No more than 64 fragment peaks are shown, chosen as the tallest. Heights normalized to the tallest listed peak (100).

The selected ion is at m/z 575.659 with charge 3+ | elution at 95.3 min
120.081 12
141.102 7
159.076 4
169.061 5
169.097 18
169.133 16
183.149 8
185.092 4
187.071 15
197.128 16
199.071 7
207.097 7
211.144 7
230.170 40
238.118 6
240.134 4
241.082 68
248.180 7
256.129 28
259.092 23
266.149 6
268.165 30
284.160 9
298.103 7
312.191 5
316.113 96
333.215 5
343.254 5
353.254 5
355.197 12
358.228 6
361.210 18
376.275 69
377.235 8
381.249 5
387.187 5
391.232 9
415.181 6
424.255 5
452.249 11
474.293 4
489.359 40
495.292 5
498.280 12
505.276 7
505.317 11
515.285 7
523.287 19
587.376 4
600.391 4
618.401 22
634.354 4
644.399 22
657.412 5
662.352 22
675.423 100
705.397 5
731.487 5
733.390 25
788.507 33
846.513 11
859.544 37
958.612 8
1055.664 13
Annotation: 376.275 [y1+ +K[+229.1629]] | 489.359 [y2+ +I] | 618.401 [y3+ +E] | 675.423 [y4+ +G] | 788.507 [y5+ +I] | 859.544 [y6+ +A] | 958.612 [y7+ +V] | 1055.664 [y8+ +P] | 259.092 [b2+ +[+42.0106]-SE] | 316.113 [b3+ +G] | 415.181 [b4+ +V] | 600.391 [y3-H2O+] | 657.412 [y4-H2O+] | 241.082 [b2-H2O+] | 298.103 [b3-H2O+] | 387.187 [a4+] | 141.102 [PA-CO internal] | 159.076 [AS internal] | 169.061 [EG-H2O internal] | 169.097 [PA internal] | 169.133 [VP-CO internal] | 185.092 [SP internal] | 187.071 [EG internal] | 197.128 [VP internal] | 238.118 [PAS-H2O internal] | 256.129 [PAS internal] | 266.149 [SPV-H2O internal] | 268.165 [VPA internal] | 284.160 [SPV internal] | 355.197 [VPAS internal] | 381.249 [PVAI internal] | 452.249 [PASPV internal] | 523.287 [PASPVA internal] | 230.170 [cleaved tag]
Possible sequences:
- [+42.0106]-SEGVPASPVAIGEIK[+229.1629] [toss-up]
- [+42.0106]-SEGVPASPVAIGELK[+229.1629] [toss-up]
These differ only by I and L, which have the same mass.
Precursor neutral mass: 1723.955 Da
Looks chimeric with: [+229.1629]-MLLGHVDLIEK[+229.1629]/3 at m/z 576.02, with 474.293 [b2+] | 505.317 [y2+] | 587.376 [b3+] | 644.399 [b4+] | 731.487 [y4+] | 846.513 [y5+]

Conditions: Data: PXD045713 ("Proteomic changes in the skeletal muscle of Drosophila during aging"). The material is from Drosophila melanogaster. The study asks how the skeletal muscle proteome of Drosophila changes with age, as part of work on the ubiquitin-conjugating enzyme UBE2D/eff in proteostasis. Thoraces from young (1-week) and old (8-week) male w1118 flies (5 biological replicates each) were TMT-labelled, pooled and fractionated, so every run holds all samples. The sample: run type: fraction series; strain: w1118; material: thorax (skeletal muscle), male; mixed conditions: age 1 week and 8 weeks; fraction: 9. The peptides come from proteins digested with trypsin. Spectra from Orbitrap Fusion, fragmentation method HCD.